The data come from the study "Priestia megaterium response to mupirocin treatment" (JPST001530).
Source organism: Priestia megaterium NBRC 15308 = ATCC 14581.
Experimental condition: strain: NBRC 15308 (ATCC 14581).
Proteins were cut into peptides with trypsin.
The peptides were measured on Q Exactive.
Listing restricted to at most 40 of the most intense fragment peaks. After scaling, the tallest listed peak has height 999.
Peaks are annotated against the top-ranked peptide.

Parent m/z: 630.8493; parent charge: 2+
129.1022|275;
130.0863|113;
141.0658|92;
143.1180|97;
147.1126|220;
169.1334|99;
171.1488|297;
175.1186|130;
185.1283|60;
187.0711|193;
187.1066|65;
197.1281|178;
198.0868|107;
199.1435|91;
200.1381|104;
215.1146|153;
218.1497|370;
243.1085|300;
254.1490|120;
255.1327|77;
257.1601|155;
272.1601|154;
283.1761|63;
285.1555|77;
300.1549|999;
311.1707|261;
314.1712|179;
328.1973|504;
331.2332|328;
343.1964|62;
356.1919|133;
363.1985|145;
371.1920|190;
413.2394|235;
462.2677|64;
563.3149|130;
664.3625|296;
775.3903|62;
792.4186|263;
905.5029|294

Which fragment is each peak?
175.1186 (y1) | 363.1985 (y3) | 462.2677 (y4) | 563.3149 (y5) | 664.3625 (y6) | 792.4186 (y7) | 905.5029 (y8) | 243.1085 (b4) | 356.1919 (b5) | 775.3903 (y7-17) | 215.1146 (a4) | 328.1973 (a5) | 285.1555 (int(GGGI)) | 343.1964 (int(LQT))

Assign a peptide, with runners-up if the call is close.
AGGGILQTTVSTR
P(correct): 0.99
Also possible: none